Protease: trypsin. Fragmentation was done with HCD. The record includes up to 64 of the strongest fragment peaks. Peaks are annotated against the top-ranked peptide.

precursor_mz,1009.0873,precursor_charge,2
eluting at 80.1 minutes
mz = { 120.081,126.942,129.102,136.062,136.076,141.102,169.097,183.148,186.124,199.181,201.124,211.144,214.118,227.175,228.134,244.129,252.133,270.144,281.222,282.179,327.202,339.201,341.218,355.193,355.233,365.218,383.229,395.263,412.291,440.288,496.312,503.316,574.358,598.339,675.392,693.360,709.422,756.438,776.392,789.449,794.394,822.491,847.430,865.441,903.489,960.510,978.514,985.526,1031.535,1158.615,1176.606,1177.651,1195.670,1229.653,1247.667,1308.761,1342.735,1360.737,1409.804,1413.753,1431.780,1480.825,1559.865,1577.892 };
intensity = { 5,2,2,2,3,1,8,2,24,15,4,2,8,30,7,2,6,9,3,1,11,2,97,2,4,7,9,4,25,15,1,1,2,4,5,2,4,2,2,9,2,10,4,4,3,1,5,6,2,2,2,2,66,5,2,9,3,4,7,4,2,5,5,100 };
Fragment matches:
| m/z | ion |
|---|---|
| 1577.892 | y15 |
| 341.218 | b3 |
| 1195.670 | y11 |
| 227.175 | b2 |
| 412.291 | a4 |
| 186.124 | internal NV-CO |
| 199.181 | a2 |
| 440.288 | b4 |
| 327.202 | internal LNV |
| 383.229 | internal PATL |
| 789.449 | y15++ |
| 1308.761 | y12 |
| 270.144 | internal PAT |
| 169.097 | internal PA |
| 214.118 | internal NV |
| 228.134 | internal LN |
| 1409.804 | y13 |
| 252.133 | internal PAT-H2O |
| 985.526 | y9 |
| 1480.825 | y14 |
| 1559.865 | y15-H2O |
| 120.081 | immonium F |
| 598.339 | y11++ |
| 709.422 | b7 |
| 201.124 | y2-NH3 |
| 136.076 | immonium Y |
| 183.148 | internal LP-CO |
| 244.129 | internal ATA |
| 129.102 | y1-H2O |
| 574.358 | y6 |
| 211.144 | internal LP |
| 693.360 | internal PLYFTA |
| 1177.651 | y11-H2O |
| 141.102 | internal PA-CO |
| 503.316 | y5 |
Rank 1: ILNVPATLPLYFTATALAK
Conf.: 0.99
Lower-ranked matches: nothing close
Formula: C97H157N21O25 | Calculated monoisotopic mass: 2016.1659 Da | Error: -2.9 ppm | Cleavages seen: 10 of 18 | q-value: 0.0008